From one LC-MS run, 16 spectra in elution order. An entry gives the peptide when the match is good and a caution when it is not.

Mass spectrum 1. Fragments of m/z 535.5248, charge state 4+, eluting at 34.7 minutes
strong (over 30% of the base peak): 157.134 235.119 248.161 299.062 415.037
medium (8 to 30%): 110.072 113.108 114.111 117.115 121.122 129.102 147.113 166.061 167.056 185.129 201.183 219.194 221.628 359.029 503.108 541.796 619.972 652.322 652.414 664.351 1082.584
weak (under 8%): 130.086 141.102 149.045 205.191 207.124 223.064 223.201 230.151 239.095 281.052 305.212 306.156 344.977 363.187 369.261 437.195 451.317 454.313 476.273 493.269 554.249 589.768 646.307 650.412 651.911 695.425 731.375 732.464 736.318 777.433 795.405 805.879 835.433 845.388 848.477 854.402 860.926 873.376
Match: LAPHMQNAGHPHALSTLDTK
Probability: 0.99
Mods: none; Error: +0.5 ppm; Explained intensity: 33%; Backbone bonds with an ion: 14 of 19; From protein: LIM domain kinase 2 (LIMK2, P53671); Position in protein: 253-272; Observed mass: 2138.070 Da
Annotated peaks: 248.161 y(2)+ | 157.134 a(2)+ | 110.072 immonium H | 541.796 y(10)++ | 652.322 y(18)+++ | 619.972 y(17)+++ | 129.102 y(1)-H2O+ | 185.129 b(2)+ | 664.351 y(6)+ | 1082.584 y(10)+ | 147.113 y(1)+ | 860.926 y(16)++ | 848.477 y(8)+ | 437.195 internal APHM | 130.086 y(1)-NH3+ | 646.307 b(12)++ | 230.151 y(2)-H2O+ | 777.433 y(7)+ | 306.156 internal APH | 795.405 y(15)++ | 363.187 y(3)+ | 731.375 y(14)++ | 493.269 y(9)++ | 476.273 y(4)+

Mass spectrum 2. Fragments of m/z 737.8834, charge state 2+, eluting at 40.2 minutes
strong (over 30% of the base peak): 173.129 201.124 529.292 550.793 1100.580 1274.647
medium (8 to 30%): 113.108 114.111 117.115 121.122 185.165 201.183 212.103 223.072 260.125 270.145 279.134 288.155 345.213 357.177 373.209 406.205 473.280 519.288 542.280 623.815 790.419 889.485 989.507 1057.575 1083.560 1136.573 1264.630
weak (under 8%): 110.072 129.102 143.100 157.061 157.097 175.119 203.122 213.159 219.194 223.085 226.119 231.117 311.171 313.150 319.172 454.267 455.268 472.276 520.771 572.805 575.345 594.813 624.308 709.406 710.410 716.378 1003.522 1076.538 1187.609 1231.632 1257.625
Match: SISSPNVNR[Deamidated]LSGSR
Probability: 0.99
Mods: citrullination on R9; Error: -0.9 ppm; Explained intensity: 54%; Backbone bonds with an ion: 10 of 13; From protein: Kinesin-like protein KIF13B (KIF13B, Q9NQT8); Position in protein: 1379-1392; Observed mass: 1473.752 Da
Annotated peaks: 173.129 a(2)+ | 1100.580 y(10)+ | 550.793 y(10)++ | 201.124 b(2)+ | 1274.647 y(12)+ | 790.419 y(7)+ | 406.205 y(4)+ | 519.288 y(5)+ | 270.145 b(3)-H2O+ | 542.280 y(10)-NH3++ | 357.177 b(4)-H2O+ | 212.103 internal PN | 889.485 y(8)+ | 288.155 b(3)+ | 1083.560 y(10)-NH3+ | 319.172 y(3)+ | 175.119 y(1)+ | 1257.625 y(12)-NH3+ | 1003.522 y(9)+ | 1187.609 y(11)+ | 311.171 internal PNV

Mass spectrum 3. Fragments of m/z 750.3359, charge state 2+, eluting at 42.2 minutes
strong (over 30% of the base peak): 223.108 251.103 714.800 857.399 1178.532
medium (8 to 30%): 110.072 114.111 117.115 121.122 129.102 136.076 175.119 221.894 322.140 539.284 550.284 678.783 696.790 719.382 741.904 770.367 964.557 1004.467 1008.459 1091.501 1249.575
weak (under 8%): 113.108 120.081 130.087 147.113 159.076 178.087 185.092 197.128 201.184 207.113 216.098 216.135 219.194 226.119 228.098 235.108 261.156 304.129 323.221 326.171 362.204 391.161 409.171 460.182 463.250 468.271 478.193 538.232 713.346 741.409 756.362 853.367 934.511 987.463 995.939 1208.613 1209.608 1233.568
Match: SYASSFSGYSTNTK
Probability: 0.99
Mods: none; Error: -0.2 ppm; Explained intensity: 59%; Backbone bonds with an ion: 11 of 13; From protein: Protein WWC3 (WWC3, Q9ULE0); Position in protein: 194-207; Observed mass: 1498.657 Da
Annotated peaks: 223.108 a(2)+ | 251.103 b(2)+ | 857.399 y(8)+ | 1178.532 y(11)+ | 322.140 b(3)+ | 770.367 y(7)+ | 1004.467 y(9)+ | 1249.575 y(12)+ | 129.102 y(1)-H2O+ | 550.284 y(5)+ | 136.076 immonium Y | 1091.501 y(10)+ | 362.204 y(3)+ | 463.250 y(4)+ | 304.129 b(3)-H2O+ | 713.346 y(6)+ | 159.076 internal AS | 120.081 immonium F | 147.113 y(1)+ | 391.161 b(4)-H2O+ | 207.113 internal YA-CO | 130.087 y(1)-NH3+ | 478.193 b(5)-H2O+ | 409.171 b(4)+ | 235.108 internal YA | 216.098 internal TN

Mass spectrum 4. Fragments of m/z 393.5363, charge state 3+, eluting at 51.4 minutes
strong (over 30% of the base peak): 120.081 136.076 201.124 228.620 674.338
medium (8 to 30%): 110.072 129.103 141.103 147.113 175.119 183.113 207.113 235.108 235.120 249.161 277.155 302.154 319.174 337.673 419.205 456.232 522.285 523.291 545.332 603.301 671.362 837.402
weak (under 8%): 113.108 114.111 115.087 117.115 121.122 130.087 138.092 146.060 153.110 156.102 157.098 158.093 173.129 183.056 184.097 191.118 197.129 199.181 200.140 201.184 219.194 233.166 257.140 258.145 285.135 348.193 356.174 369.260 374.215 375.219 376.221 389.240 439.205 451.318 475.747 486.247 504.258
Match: DLIYAFHGSR
Probability: 0.99
Mods: none; Error: -0.8 ppm; Explained intensity: 72%; Backbone bonds with an ion: 7 of 9; From protein: Protein mono-ADP-ribosyltransferase PARP16 (PARP16, Q8N5Y8); Position in protein: 146-155; Observed mass: 1177.587 Da
Annotated peaks: 201.124 a(2)+ | 136.076 immonium Y | 120.081 immonium F | 674.338 y(6)+ | 228.620 y(4)++ | 456.232 y(4)+ | 603.301 y(5)+ | 319.174 y(3)+ | 419.205 y(7)++ | 110.072 immonium H | 249.161 internal IY-CO | 302.154 y(5)++ | 175.119 y(1)+ | 337.673 y(6)++ | 207.113 internal YA-CO | 837.402 y(7)+ | 277.155 internal IY | 235.108 internal YA | 285.135 internal FH | 158.093 y(1)-NH3+ | 348.193 internal IYA | 475.747 y(8)++ | 439.205 y(4)-NH3+ | 356.174 internal AFH | 257.140 internal FH-CO

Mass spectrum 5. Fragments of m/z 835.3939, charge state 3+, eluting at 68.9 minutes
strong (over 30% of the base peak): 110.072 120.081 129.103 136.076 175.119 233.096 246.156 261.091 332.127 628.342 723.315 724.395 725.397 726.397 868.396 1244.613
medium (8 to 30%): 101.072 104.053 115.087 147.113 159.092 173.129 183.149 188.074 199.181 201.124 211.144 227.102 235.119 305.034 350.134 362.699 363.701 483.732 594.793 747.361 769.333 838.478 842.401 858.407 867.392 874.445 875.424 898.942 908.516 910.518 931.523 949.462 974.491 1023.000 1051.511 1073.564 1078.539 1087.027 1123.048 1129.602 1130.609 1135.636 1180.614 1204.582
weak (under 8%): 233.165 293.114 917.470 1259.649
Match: MEAAGFTISGASHPIC[Carbamidomethyl]PVM[Oxidation]LGDAR
Probability: 0.90
Mods: carbamidomethylation on C16 and oxidation on M19; Error: -2.4 ppm; Explained intensity: 34%; Backbone bonds with an ion: 11 of 23; From protein: 2-amino-3-ketobutyrate coenzyme A ligase, mitochondrial (GCAT, O75600); Position in protein: 334-357; Observed mass: 2503.160 Da
Annotated peaks: 261.091 b(2)+ | 246.156 y(2)+ | 332.127 b(3)+ | 175.119 y(1)+ | 120.081 immonium F | 1244.613 y(11)+ | 233.096 a(2)+ | 110.072 immonium H | 949.462 y(18)++ | 842.401 y(16)++ | 104.053 immonium M | 1180.614 y(11)-CH4SO+ | 1087.027 y(21)++ | 1051.511 y(20)++ | 898.942 y(17)++ | 1023.000 y(19)++ | 874.445 y(8)+ | 917.470 y(18)-CH4SO++

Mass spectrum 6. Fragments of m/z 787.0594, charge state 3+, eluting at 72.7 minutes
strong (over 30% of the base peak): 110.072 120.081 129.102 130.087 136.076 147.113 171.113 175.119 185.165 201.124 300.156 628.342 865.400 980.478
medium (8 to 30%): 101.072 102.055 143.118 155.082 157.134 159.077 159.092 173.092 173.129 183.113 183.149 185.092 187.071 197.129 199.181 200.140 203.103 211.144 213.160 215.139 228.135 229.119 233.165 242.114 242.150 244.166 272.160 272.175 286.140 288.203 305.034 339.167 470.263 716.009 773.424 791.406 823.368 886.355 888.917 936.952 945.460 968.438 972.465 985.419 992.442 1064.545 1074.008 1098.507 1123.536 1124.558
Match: LGEVALLQGN[Deamidated]HQIVEMC[Carbamidomethyl]YQR
Probability: 0.35
Close rivals: LGEVALLQ[Deamidated]GNHQIVEMC[Carbamidomethyl]YQR (prob. 0.25); LGEVALLQGNHQ[Deamidated]IVEMC[Carbamidomethyl]YQR (prob. 0.25)
The site of the modification is ambiguous.
From protein: Coatomer subunit alpha (COPA, P53621); Position in protein: 677-696; Observed mass: 2358.156 Da
Annotated peaks for the leading candidate: 136.076 immonium Y | 175.119 y(1)+ | 300.156 b(3)+ | 171.113 b(2)+ | 110.072 immonium H | 888.917 y(14)++ | 945.460 y(15)++ | 985.419 y(7)+ | 101.072 immonium Q | 823.368 y(13)-H2O++ | 102.055 immonium E | 1098.507 y(8)+ | 143.118 a(2)+ | 886.355 y(6)+ | 972.465 y(16)-NH3++ | 286.140 internal GEV | 470.263 b(5)+ | 272.160 a(3)+ | 1123.536 y(19)++ | 936.952 y(15)-NH3++

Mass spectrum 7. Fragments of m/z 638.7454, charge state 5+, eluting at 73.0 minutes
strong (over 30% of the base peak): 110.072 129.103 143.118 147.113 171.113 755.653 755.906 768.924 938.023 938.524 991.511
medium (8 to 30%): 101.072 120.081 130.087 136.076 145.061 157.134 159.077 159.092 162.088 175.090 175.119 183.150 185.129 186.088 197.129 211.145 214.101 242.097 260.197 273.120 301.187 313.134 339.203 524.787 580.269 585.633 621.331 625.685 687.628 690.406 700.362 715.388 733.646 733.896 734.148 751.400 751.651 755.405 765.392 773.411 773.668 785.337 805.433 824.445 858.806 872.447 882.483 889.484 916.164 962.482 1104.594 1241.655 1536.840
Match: VASGQTAGVDKDGKPLQPVVHIWDSETLLK as its M+1 isotope
Probability: 0.90
Mods: none; Explained intensity: 62%; Backbone bonds with an ion: 13 of 29; From protein: Echinoderm microtubule-associated protein-like 3 (EML3, Q32P44); Position in protein: 320-349; Observed mass: 3188.691 Da (M+1 peak)
Annotated peaks: 143.118 a(2)+ | 171.113 b(2)+ | 991.511 y(8)+ | 129.103 y(1)-H2O+ | 938.524 y(16)++ isotope | 110.072 immonium H | 768.924 y(13)++ | 938.023 y(16)++ | 147.113 y(1)+ | 916.164 y(25)+++ | 101.072 immonium Q | 805.433 y(7)+ | 339.203 internal PLQ | 882.483 y(24)+++ | 858.806 y(23)+++ | 260.197 y(2)+ | 273.120 internal SGQ | 1104.594 y(9)+ | 145.061 internal SG | 186.088 internal GQ | 159.077 internal AS | 625.685 y(16)+++ | 621.331 y(10)++ | 130.087 y(1)-NH3+ | 1241.655 y(10)+ | 159.092 immonium W | 690.406 y(6)+ | 211.145 internal PL | 183.150 internal PL-CO | 824.445 y(14)-NH3++ | 197.129 internal PV | 1536.840 y(13)+

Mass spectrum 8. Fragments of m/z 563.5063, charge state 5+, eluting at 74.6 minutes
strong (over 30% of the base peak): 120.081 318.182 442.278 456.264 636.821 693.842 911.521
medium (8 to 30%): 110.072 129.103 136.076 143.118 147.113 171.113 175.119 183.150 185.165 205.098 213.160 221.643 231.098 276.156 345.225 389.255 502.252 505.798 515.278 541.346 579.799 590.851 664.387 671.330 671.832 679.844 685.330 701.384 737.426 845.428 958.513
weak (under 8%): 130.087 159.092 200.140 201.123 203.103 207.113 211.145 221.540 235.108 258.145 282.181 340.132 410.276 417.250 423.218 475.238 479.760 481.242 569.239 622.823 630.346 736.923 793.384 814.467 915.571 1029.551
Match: TELHLNHLAENNVFGIVPLAKPEEK as its M+1 isotope
Probability: 0.90
Mods: none; Explained intensity: 71%; Backbone bonds with an ion: 19 of 24; From protein: Unconventional myosin-XVIIIa (MYO18A, Q92614); Position in protein: 611-635; Observed mass: 2812.495 Da (M+1 peak)
Annotated peaks: 911.521 y(8)+ | 456.264 y(8)++ | 693.842 b(12)++ | 120.081 immonium F | 636.821 b(11)++ | 318.182 internal FGI | 502.252 y(4)+ | 185.165 internal IV-CO | 664.387 y(12)++ | 579.799 b(10)++ | 129.103 y(1)-H2O+ | 685.330 b(12)-NH3++ | 171.113 internal GI | 590.851 y(11)++ | 505.798 y(9)++ | 183.150 internal PL-CO | 701.384 y(6)+ | 515.278 b(9)++ | 143.118 internal GI-CO | 231.098 b(2)+ | 110.072 immonium H | 213.160 internal IV | 205.098 internal FG | 845.428 b(7)+ | 276.156 y(2)+ | 147.113 y(1)+ | 958.513 b(8)+ | 1029.551 b(9)+ | 479.760 b(8)++ | 423.218 b(7)++ | 203.103 y(3)++ | 211.145 internal PL | 417.250 internal VFGI | 814.467 y(7)+ | 481.242 b(4)+ | 200.140 internal AK | 258.145 y(2)-H2O+ | 630.346 y(5)+ | 282.181 internal PLA | 410.276 internal PLAK | 130.087 y(1)-NH3+

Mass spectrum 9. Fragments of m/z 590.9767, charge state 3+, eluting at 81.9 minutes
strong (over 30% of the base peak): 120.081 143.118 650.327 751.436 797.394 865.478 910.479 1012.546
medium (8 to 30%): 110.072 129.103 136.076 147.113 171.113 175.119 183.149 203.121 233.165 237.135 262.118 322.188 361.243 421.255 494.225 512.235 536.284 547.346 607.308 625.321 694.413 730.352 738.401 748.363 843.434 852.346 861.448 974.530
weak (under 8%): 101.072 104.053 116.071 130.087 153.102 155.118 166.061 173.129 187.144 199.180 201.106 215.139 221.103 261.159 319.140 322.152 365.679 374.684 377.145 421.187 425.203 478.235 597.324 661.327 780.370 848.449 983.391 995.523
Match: VHPPTESILFNDVFR
Probability: 0.99
Mods: none; Error: -1.0 ppm; Explained intensity: 56%; Backbone bonds with an ion: 10 of 14; From protein: Protein WWC2 (WWC2, Q6AWC2); Position in protein: 757-771; Observed mass: 1769.908 Da
Annotated peaks: 120.081 immonium F | 797.394 y(6)+ | 650.327 y(5)+ | 910.479 y(7)+ | 730.352 b(7)-H2O+ | 110.072 immonium H | 748.363 b(7)+ | 421.255 y(3)+ | 861.448 b(8)+ | 175.119 y(1)+ | 512.235 internal PPTES | 843.434 b(8)-H2O+ | 974.530 b(9)+ | 536.284 y(4)+ | 237.135 b(2)+ | 322.188 y(2)+ | 625.321 internal PPTESI | 262.118 internal FN | 233.165 internal LF-CO | 425.203 internal PPTE | 780.370 y(6)-NH3+ | 661.327 b(6)+ | 261.159 internal LF | 365.679 b(7)-H2O++ | 377.145 internal FND | 374.684 b(7)++

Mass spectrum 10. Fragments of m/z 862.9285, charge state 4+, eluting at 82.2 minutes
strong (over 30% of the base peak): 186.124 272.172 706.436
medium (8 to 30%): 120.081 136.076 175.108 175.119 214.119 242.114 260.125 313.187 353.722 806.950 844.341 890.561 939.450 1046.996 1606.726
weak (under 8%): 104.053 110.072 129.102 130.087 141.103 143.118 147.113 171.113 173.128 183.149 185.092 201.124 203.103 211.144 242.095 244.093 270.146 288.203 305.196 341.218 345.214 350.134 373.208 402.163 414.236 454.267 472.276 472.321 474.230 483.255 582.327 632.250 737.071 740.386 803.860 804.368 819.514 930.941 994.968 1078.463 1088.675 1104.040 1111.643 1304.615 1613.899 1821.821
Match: NVVTSVAGLSAQDISQPLQNSFIHTGHGDSDPR as its M+1 isotope
Probability: 0.90
Mods: none; Explained intensity: 52%; Backbone bonds with an ion: 9 of 32; From protein: Activated CDC42 kinase 1 (TNK2, Q07912); Position in protein: 441-473; Observed mass: 3447.685 Da (M+1 peak)
Annotated peaks: 272.172 y(2)+ | 186.124 a(2)+ | 214.119 b(2)+ | 939.450 y(17)++ | 313.187 b(3)+ | 175.119 y(1)+ | 120.081 immonium F | 1046.996 y(19)++ | 201.124 internal VT | 211.144 internal PL | 183.149 internal PL-CO | 110.072 immonium H | 171.113 internal VA | 143.118 internal VA-CO | 582.327 b(6)-H2O+ | 244.093 internal QD | 402.163 internal SAQD | 994.968 y(18)-NH3++ | 173.128 internal VT-CO | 414.236 b(4)+ | 1078.463 y(10)+ | 474.230 y(4)+ | 930.941 y(17)-NH3++ | 483.255 b(5)-H2O+ | 341.218 internal VAGL

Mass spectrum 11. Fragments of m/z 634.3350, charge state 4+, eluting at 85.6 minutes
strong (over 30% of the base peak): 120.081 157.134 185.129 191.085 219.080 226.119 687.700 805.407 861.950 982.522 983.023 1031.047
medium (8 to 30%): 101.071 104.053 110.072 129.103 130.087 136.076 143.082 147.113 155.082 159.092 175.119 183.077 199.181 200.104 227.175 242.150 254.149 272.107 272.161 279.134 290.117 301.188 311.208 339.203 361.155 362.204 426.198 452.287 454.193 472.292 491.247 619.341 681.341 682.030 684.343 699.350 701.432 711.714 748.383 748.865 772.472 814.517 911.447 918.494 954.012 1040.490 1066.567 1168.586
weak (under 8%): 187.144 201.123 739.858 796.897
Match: IASMAPGALLLEAQKEYEKESQK
Probability: 0.99
Mods: none; Error: +0.4 ppm; Explained intensity: 80%; Backbone bonds with an ion: 19 of 22; From protein: Vacuolar protein sorting-associated protein 16 homolog (VPS16, Q9H269); Position in protein: 340-362; Observed mass: 2533.311 Da
Annotated peaks: 1031.047 y(18)++ | 687.700 y(18)+++ | 157.134 a(2)+ | 185.129 b(2)+ | 219.080 internal SM | 805.407 y(13)++ | 983.023 y(17)++ isotope | 861.950 y(14)++ | 191.085 internal SM-CO | 226.119 internal APG | 982.522 y(17)++ | 129.103 y(1)-H2O+ | 290.117 internal ASM | 136.076 immonium Y | 748.865 y(12)++ | 272.107 internal ASM-H2O | 339.203 internal PGAL | 1066.567 y(19)++ | 104.053 immonium M | 918.494 y(15)++ | 452.287 internal PGALL | 684.343 y(11)++ | 272.161 b(3)+ | 155.082 internal PG | 147.113 y(1)+ | 1040.490 y(8)+ | 130.087 y(1)-NH3+ | 362.204 y(3)+ | 200.104 internal AQ | 199.181 internal LL-CO | 911.447 y(7)+ | 361.155 internal ASMA | 954.012 y(16)++ | 619.341 y(5)+ | 101.071 immonium Q | 699.350 b(8)+ | 242.150 internal GAL | 227.175 internal LL | 681.341 b(8)-H2O+ | 748.383 y(6)+ | 682.030 b(19)+++ | 254.149 b(3)-H2O+ | 1168.586 y(9)+ | 491.247 y(4)+ | 796.897 y(13)-NH3++ | 739.858 y(12)-H2O++

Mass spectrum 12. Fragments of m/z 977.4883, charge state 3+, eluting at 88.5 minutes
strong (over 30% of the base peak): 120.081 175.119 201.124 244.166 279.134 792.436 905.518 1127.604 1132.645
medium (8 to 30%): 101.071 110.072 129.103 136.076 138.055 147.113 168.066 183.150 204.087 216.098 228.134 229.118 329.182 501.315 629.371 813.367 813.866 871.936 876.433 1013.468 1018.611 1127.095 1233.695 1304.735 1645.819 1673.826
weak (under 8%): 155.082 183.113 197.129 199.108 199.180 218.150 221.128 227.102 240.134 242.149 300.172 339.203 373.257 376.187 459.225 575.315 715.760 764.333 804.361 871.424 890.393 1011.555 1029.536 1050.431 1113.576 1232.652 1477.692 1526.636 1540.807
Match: EVFTPWHSPSEDNVATNLIYQQVVR as its M+1 isotope
Probability: 0.90
Mods: none; Explained intensity: 56%; Backbone bonds with an ion: 12 of 24; From protein: Unconventional myosin-VIIa (MYO7A, Q13402); Position in protein: 1349-1373; Observed mass: 2929.443 Da (M+1 peak)
Annotated peaks: 792.436 y(6)+ | 905.518 y(7)+ | 120.081 immonium F | 201.124 a(2)+ | 1132.645 y(9)+ | 175.119 y(1)+ | 1018.611 y(8)+ | 1304.735 y(11)+ | 1233.695 y(10)+ | 136.076 immonium Y | 229.118 b(2)+ | 629.371 y(5)+ | 228.134 internal NL | 110.072 immonium H | 216.098 internal TN | 813.866 b(14)++ isotope | 329.182 internal TNL | 101.071 immonium Q | 501.315 y(4)+ | 813.367 b(14)++ | 459.225 b(4)-H2O+ | 804.361 b(14)-H2O++ | 376.187 b(3)+ | 373.257 y(3)+ | 890.393 b(16)-H2O++ | 199.108 internal TP

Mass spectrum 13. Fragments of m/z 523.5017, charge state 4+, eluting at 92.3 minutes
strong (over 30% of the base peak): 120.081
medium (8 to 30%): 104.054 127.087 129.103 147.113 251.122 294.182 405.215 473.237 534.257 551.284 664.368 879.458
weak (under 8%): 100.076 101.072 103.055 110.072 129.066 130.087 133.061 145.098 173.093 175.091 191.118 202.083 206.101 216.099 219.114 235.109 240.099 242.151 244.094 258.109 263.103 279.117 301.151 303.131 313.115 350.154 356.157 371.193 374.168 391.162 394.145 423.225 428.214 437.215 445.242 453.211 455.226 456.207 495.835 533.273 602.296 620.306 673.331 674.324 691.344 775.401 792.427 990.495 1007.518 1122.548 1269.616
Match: ATSNVFAMFDQSQIQEFK
Probability: 0.99
Mods: none; Error: -0.1 ppm; Explained intensity: 88%; Backbone bonds with an ion: 15 of 17; Observed mass: 2089.978 Da
Annotated peaks: 120.081 immonium F | 664.368 y(5)+ | 251.122 internal MF-CO | 473.237 b(5)+ | 294.182 y(2)+ | 104.054 immonium M | 551.284 y(4)+ | 129.103 y(1)-H2O+ | 879.458 y(7)+ | 147.113 y(1)+ | 534.257 y(4)-NH3+ | 405.215 y(3)-H2O+ | 101.072 immonium Q | 263.103 internal FD | 202.083 internal SN | 279.117 internal MF | 244.094 internal DQ | 173.093 b(2)+ | 1122.548 y(9)+ | 423.225 y(3)+ | 145.098 a(2)+ | 374.168 b(4)+ | 533.273 y(4)-H2O+ | 391.162 internal FDQ | 130.087 y(1)-NH3+ | 456.207 b(5)-NH3+ | 455.226 b(5)-H2O+ | 445.242 a(5)+ | 356.157 b(4)-H2O+ | 216.099 internal QS | 792.427 y(6)+ | 775.401 y(6)-NH3+ | 394.145 internal MFD | 219.114 internal FA | 235.109 internal FD-CO | 301.151 internal SNV | 620.306 b(6)+ | 691.344 b(7)+ | 242.151 internal QI | 1269.616 y(10)+ | 1007.518 y(8)+ | 371.193 internal IQE | 258.109 internal QE | 191.118 internal FA-CO | 602.296 b(6)-H2O+ | 990.495 y(8)-NH3+ | 303.131 internal TSN | 240.099 internal QE-H2O | 350.154 internal FAM | 673.331 b(7)-H2O+

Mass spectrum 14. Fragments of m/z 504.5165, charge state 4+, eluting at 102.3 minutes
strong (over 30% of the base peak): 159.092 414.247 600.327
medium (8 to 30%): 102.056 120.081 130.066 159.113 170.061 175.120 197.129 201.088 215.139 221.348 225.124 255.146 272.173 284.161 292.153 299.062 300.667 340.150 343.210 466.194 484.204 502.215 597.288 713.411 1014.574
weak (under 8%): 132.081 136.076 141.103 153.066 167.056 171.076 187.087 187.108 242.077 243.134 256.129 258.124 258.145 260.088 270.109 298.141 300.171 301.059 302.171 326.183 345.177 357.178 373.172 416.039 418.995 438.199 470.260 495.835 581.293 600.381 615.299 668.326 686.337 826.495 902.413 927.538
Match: ELDSGLAESVSTLIWAAPR
Probability: 0.99
Mods: none; Error: -0.1 ppm; Explained intensity: 76%; Backbone bonds with an ion: 14 of 18; From protein: IST1 homolog (IST1, P53990); Position in protein: 91-109; Observed mass: 2014.037 Da
Annotated peaks: 600.327 y(5)+ | 414.247 y(4)+ | 159.092 immonium W | 343.210 y(3)+ | 292.153 y(5)-NH3++ | 272.173 y(2)+ | 713.411 y(6)+ | 255.146 y(2)-NH3+ | 159.113 internal SV-CO | 215.139 a(2)+ | 175.120 y(1)+ | 284.161 internal STL-H2O | 1014.574 y(9)+ | 102.056 a(1)+ | 484.204 b(5)-H2O+ | 597.288 b(6)-H2O+ | 225.124 b(2)-H2O+ | 340.150 b(3)-H2O+ | 502.215 b(5)+ | 201.088 internal AE | 300.667 y(5)++ | 615.299 b(6)+ | 668.326 b(7)-H2O+ | 826.495 y(7)+ | 187.108 internal SV | 242.077 internal DSG-H2O | 686.337 b(7)+ | 243.134 b(2)+ | 302.171 internal STL | 260.088 internal DSG | 258.145 internal SGL | 326.183 y(3)-NH3+ | 927.538 y(8)+ | 258.124 internal WA | 300.171 internal IW | 373.172 internal LDSG | 902.413 b(9)+

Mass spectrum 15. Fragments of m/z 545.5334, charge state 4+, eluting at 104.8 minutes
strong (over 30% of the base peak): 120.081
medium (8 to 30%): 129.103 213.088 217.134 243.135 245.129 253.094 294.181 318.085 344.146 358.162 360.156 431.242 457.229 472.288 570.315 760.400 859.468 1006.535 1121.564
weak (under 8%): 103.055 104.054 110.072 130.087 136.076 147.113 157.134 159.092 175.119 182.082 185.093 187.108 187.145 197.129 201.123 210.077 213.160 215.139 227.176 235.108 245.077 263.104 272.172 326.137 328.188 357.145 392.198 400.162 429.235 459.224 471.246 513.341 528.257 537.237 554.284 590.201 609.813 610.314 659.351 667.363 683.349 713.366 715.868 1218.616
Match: IEDVLPFFPDFVTIDHFK
Probability: 0.99
Mods: none; Error: +0.3 ppm; Explained intensity: 82%; Backbone bonds with an ion: 15 of 17; From protein: Vacuolar protein sorting-associated protein 18 homolog (VPS18, Q9P253); Position in protein: 785-802; Observed mass: 2178.104 Da
Annotated peaks: 120.081 immonium F | 213.088 internal PD | 358.162 b(3)+ | 760.400 y(6)+ | 457.229 b(4)+ | 360.156 internal FPD | 217.134 internal PF-CO | 245.129 internal PF | 431.242 y(3)+ | 294.181 y(2)+ | 253.094 internal DH | 570.315 b(5)+ | 859.468 y(7)+ | 243.135 b(2)+ | 129.103 y(1)-H2O+ | 344.146 internal EDV | 1006.535 y(8)+ | 1121.564 y(9)+ | 1218.616 y(10)+ | 429.235 a(4)+ | 610.314 y(10)++ isotope | 215.139 a(2)+ | 110.072 immonium H | 609.813 y(10)++ | 392.198 internal PFF | 147.113 y(1)+ | 185.093 internal PD-CO | 528.257 y(4)-H2O+ | 130.087 y(1)-NH3+ | 400.162 internal DHF | 659.351 y(5)+ | 459.224 internal PDFV | 235.108 internal DF-CO | 683.349 y(11)++ | 667.363 b(6)+ | 213.160 internal VL | 326.137 internal EDV-H2O | 245.077 internal ED | 201.123 internal VT | 263.104 internal DF | 328.188 internal DVL

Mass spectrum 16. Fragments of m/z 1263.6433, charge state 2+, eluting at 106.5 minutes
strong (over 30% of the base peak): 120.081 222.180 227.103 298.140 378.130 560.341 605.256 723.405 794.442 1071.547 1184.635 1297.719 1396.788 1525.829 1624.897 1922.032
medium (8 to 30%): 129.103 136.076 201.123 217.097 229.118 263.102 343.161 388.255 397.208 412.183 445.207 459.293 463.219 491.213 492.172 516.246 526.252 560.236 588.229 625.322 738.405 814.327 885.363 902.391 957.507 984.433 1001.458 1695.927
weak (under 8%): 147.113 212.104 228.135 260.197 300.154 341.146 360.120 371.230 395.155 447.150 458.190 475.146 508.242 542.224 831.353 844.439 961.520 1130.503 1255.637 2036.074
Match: FDDLNPEAVEVLLNYAYTAQLK
Probability: 0.99
Mods: none; Error: +1.2 ppm; Explained intensity: 87%; Backbone bonds with an ion: 19 of 21; From protein: Influenza virus NS1A-binding protein (IVNS1ABP, Q9Y6Y0); Position in protein: 75-96; Observed mass: 2525.272 Da
Annotated peaks: 378.130 b(3)+ | 1525.829 y(13)+ | 1071.547 y(9)+ | 1297.719 y(11)+ | 1184.635 y(10)+ | 1922.032 y(17)+ | 298.140 internal PEA | 560.341 y(5)+ | 1396.788 y(12)+ | 120.081 immonium F | 605.256 b(5)+ | 723.405 y(6)+ | 1624.897 y(14)+ | 794.442 y(7)+ | 227.103 internal PE | 463.219 a(4)+ | 957.507 y(8)+ | 397.208 internal PEAV | 459.293 y(4)+ | 526.252 internal PEAVE | 1001.458 b(9)+ | 491.213 b(4)+ | 1695.927 y(15)+ | 201.123 internal DL-CO | 129.103 y(1)-H2O+ | 885.363 b(8)-NH3+ | 263.102 b(2)+ | 814.327 b(7)-NH3+ | 343.161 internal DLN | 229.118 internal DL | 625.322 internal PEAVEV | 588.229 b(5)-NH3+ | 902.391 b(8)+ | 412.183 internal NPEA | 984.433 b(9)-NH3+ | 388.255 y(3)+ | 136.076 immonium Y | 147.113 y(1)+ | 458.190 internal DDLN | 961.520 y(17)++ | 228.135 internal LN | 1130.503 b(10)+ | 2036.074 y(18)+ | 341.146 internal NPE | 360.120 b(3)-H2O+ | 260.197 y(2)+ | 300.154 internal EAV | 371.230 y(3)-NH3+ | 831.353 b(7)+ | 212.104 internal NP

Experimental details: Source species: Homo sapiens. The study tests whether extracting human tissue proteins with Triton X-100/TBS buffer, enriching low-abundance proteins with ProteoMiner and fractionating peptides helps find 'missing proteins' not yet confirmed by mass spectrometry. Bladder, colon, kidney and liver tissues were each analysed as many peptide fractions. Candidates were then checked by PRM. Recorded for this sample: material: kidney tissue; method: LC-MS/MS, Q Exactive HF. The enzyme used for digestion was trypsin. The fragments were produced by HCD.